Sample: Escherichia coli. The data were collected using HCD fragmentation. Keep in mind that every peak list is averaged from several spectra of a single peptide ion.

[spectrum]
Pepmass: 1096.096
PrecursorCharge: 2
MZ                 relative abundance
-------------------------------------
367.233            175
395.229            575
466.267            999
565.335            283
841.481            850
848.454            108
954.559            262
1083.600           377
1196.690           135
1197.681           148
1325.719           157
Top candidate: E(pyro)LGLAVETAEIELPELDVLR [fairly confident]
PTMs: cyclisation to pyroglutamate on E1
Monoisotopic mass: 2190.1784 Da
Share of listed intensity explained: 100%
Bonds covered: 8 of 19
Protein match: Anaerobic glycerol-3-phosphate dehydrogenase subunit B (glpB, P13033)
Matched peaks: 466.267 [b5], 841.481 [y7], 395.229 [b4], 1083.600 [y9], 565.335 [b6], 954.559 [y8], 367.233 [a4], 1325.719 [y11], 1197.681 [y10 isotope], 1196.690 [y10], 848.454 [b9-H2O]